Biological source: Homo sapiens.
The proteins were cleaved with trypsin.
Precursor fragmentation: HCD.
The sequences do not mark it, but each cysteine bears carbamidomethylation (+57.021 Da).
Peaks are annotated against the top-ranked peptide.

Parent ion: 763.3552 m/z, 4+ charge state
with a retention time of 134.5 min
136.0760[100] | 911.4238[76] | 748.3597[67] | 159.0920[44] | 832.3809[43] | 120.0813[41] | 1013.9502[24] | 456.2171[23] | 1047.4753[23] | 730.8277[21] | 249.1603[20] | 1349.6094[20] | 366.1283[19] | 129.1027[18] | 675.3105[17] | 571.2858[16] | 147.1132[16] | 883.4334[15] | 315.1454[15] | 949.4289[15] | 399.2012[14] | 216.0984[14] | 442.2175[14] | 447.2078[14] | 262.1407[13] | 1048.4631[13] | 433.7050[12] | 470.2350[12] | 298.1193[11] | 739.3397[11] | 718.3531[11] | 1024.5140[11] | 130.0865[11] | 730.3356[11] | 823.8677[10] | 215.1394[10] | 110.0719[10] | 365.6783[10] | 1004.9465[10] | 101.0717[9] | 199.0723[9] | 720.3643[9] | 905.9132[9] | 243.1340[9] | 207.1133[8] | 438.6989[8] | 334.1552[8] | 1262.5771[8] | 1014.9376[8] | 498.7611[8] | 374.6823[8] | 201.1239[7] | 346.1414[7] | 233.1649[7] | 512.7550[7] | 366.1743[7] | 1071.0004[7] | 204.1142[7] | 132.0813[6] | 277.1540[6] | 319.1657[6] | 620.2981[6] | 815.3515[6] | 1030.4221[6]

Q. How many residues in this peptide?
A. 26 amino acid residues.

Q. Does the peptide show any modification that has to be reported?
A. None to report.

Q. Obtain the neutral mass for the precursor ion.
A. The expression (m/z − 1.00728) × 4 evaluates to 3049.392 Da.

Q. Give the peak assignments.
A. 147.11 is y1, 262.14 is y2, 399.20 is y3, 470.24 is y4, 571.29 is y5, 718.35 is y6, 1047.48 is y9, 1262.58 is y11, 1349.61 is y12, 675.31 is y12^2, 739.34 is y13^2, 905.91 is y15^2, 949.43 is y16^2, 1013.95 is y17^2, 620.30 is b6, 748.36 is b7, 374.68 is b7^2, 911.42 is b8, 456.22 is b8^2, 1024.51 is b9, 512.76 is b9^2, 129.10 is y1-18, 130.09 is y1-17, 730.83 is y13-17^2, 823.87 is y14-17^2, 1004.95 is y17-18^2, 365.68 is b7-18^2, 366.17 is b7-17^2, 447.21 is b8-18^2, 720.36 is a7, 883.43 is a8, 215.14 is int. IE-28, 216.10 is int. SQ, 243.13 is int. IE, 249.16 is int. YI-28, 277.15 is int. YI, 315.15 is int. WQ, 334.16 is int. FW, 101.07 is imm Q, 110.07 is imm H, 120.08 is imm F, 136.08 is imm Y, 159.09 is imm W

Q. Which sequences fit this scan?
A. TTRSSSQYIESFWQSSQSQNFTAHDK
ID confidence: 0.99
Other possibilities: -

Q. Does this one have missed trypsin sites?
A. Yes, 1: after R3.

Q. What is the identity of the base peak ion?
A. The ion imm Y gives the peak at m/z 136.0760; it corresponds to the immonium ion of tyrosine.